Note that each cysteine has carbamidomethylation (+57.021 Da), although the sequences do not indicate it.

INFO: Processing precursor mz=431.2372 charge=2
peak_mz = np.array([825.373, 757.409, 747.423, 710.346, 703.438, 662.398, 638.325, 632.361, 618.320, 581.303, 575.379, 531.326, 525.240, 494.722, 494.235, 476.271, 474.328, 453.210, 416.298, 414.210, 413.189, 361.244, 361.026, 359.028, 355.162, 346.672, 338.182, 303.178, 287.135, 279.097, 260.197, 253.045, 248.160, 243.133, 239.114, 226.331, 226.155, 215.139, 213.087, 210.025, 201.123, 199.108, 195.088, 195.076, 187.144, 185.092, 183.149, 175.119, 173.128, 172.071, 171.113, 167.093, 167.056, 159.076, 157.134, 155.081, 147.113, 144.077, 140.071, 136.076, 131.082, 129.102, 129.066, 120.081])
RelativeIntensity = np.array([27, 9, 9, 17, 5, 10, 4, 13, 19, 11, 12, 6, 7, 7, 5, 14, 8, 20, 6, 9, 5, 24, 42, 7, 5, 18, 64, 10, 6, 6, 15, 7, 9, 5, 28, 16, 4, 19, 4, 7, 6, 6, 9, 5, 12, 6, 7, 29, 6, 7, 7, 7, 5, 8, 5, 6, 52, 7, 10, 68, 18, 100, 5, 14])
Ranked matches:
- NGDTITIK - fairly confident
Modifications: none | Molecular formula: C36H64N10O14 | Monoisotopic mass: 860.4603 Da | Mass error: -0.6 ppm | Explained intensity: 25% | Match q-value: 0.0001 | Order not fixed by the main ion series: none
Annotation:
129.102  y1-H2O
144.077  a2
147.113  y1
172.071  b2
260.197  y2
361.244  y3
474.328  y4
575.379  y5
747.423  y7
Probable second peptide in the scan: ITHTGQVYDEKDYR, 4+, precursor 431.96. Ions: y1 175.119, b2 215.139, y2 338.182, y3 453.210, y4 581.303, b6 638.325, y5 710.346, y6 825.373

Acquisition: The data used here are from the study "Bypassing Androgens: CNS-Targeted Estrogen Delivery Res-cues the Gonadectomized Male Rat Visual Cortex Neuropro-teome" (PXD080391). Taxon: Rattus norvegicus. Sample conditions: strain: Brown Norway; material: visual cortex. The protein sample was treated with trypsin for digestion. Instrument = Orbitrap Exploris 480.